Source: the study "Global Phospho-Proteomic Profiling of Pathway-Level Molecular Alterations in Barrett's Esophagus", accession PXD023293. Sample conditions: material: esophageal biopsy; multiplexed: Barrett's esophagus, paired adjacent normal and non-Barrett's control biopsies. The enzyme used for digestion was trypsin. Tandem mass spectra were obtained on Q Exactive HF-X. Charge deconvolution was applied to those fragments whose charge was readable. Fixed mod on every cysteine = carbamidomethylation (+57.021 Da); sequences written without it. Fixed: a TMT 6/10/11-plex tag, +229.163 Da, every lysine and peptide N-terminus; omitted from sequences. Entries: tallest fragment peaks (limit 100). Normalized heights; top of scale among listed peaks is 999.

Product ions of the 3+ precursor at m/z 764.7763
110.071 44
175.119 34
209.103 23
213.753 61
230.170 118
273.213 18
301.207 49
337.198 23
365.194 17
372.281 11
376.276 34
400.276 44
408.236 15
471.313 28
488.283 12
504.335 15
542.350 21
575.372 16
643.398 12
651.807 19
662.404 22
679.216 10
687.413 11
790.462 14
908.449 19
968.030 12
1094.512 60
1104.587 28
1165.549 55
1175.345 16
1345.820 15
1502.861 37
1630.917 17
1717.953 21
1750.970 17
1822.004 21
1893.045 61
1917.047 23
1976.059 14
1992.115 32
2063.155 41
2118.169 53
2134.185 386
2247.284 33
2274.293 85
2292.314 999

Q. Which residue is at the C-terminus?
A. Lysine, written K.

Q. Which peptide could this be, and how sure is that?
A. AVAATSTKGQEQSAQK
Confidence: 99%

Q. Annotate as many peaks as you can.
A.
  376.276 y1
  504.335 y2
  575.372 y3
  662.404 y4
  790.462 y5
  1104.587 y8
  1750.970 y12
  1822.004 y13
  1893.045 y14
  1992.115 y15
  301.207 b1
  400.276 b2
  471.313 b3
  542.350 b4
  643.398 b5
  687.413 b10^2+
  1502.861 b11
  1630.917 b12
  1717.953 b13
  1917.047 b15
  273.213 a1
  372.281 a2
  2292.314 p
  230.170 intact tag

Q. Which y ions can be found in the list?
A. y1, y2, y3, y4, y5, y8, y12, y13, y14 and y15.

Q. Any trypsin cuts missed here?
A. Yes, 1: after K8.

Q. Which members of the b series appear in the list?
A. b1, b2, b3, b4, b5, b10, b11, b12, b13 and b15.